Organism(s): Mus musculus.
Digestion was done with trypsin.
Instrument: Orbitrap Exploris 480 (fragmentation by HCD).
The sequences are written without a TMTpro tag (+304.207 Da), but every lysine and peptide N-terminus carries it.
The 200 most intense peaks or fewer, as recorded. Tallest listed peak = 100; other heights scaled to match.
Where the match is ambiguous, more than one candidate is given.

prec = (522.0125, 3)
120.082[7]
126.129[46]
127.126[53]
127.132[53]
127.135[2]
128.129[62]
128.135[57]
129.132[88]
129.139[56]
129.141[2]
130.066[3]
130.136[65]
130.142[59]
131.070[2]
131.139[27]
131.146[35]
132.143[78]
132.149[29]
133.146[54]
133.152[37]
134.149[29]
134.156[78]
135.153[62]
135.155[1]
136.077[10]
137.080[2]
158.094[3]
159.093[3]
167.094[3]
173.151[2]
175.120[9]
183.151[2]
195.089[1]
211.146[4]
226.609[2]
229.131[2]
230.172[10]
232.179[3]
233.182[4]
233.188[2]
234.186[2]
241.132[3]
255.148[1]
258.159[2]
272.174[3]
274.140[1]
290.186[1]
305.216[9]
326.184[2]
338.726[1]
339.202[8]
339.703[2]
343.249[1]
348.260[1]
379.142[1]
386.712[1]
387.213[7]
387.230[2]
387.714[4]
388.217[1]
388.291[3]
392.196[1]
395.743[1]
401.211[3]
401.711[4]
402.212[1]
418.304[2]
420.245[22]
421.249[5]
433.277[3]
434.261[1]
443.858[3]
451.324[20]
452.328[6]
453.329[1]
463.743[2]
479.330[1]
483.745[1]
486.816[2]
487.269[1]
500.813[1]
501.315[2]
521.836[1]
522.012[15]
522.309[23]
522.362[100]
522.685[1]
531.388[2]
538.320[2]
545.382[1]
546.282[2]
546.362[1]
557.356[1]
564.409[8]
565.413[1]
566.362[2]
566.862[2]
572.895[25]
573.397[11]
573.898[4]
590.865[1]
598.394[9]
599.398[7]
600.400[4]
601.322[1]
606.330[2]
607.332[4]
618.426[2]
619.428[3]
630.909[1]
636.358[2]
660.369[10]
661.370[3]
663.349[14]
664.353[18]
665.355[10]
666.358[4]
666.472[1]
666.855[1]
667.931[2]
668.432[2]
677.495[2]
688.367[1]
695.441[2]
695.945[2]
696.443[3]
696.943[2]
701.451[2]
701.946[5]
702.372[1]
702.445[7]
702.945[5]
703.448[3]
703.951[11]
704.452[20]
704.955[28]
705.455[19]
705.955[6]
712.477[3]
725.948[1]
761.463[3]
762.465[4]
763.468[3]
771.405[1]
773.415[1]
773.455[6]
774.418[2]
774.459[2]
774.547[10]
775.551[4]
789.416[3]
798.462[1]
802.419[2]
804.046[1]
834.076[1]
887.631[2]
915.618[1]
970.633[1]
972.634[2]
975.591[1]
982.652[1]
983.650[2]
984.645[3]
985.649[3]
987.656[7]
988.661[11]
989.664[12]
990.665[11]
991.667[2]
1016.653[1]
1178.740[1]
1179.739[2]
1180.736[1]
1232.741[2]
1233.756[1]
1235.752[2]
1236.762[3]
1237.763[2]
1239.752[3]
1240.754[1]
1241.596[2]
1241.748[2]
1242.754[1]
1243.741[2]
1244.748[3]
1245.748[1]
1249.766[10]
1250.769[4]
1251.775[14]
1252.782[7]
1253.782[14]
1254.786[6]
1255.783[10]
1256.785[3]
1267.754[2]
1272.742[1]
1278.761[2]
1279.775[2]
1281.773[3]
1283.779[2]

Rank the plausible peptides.
DTRIPLLK - almost certain, 99%

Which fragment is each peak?
129.13 -> reporter ion; 134.16 -> reporter ion; 132.14 -> reporter ion; 130.14 -> reporter ion; 128.13 -> reporter ion; 135.15 -> reporter ion; 130.14 -> reporter ion; 128.14 -> reporter ion; 129.14 -> reporter ion; 133.15 -> reporter ion; 127.13 -> reporter ion; 127.13 -> reporter ion; 126.13 -> reporter ion; 133.15 -> reporter ion; 131.15 -> reporter ion; 134.15 -> reporter ion; 132.15 -> reporter ion; 131.14 -> reporter ion; 572.90 -> y7^2; 420.25 -> b1; 451.32 -> y1; 522.01 -> parent^3; 573.40 -> y7^2 M+1; 774.55 -> y4; 660.37 -> b3-17; 305.22 -> cleaved tag; 564.41 -> y2; 339.20 -> b3^2; 452.33 -> y1 M+1; 773.46 -> b4-17; 421.25 -> b1 M+1; 573.90 -> y7^2 M+2; 775.55 -> y4 M+1; 661.37 -> b3-17 M+1; 774.46 -> b4-17 M+1; 339.70 -> b3^2 M+1; 127.14 -> reporter ion; 887.63 -> y5; 387.23 -> b4-17^2; 129.14 -> reporter ion; 501.32 -> b6^2 M+1; 677.50 -> y3; 500.81 -> b6^2; 453.33 -> y1 M+2; 565.41 -> y2 M+1; 395.74 -> b4^2; 135.16 -> reporter ion; 557.36 -> b7^2

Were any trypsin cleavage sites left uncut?
Missed cleavage count: 1; located after R3.

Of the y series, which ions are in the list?
y1, y2, y3, y4, y5 and y7.

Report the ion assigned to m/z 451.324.
The peak at m/z 451.324 is the ion y1, which here means the last residue (K), charge 1+.

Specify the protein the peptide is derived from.
Lysophospholipase D GDPD1 (Gdpd1, Q9CRY7), residues 130 to 137.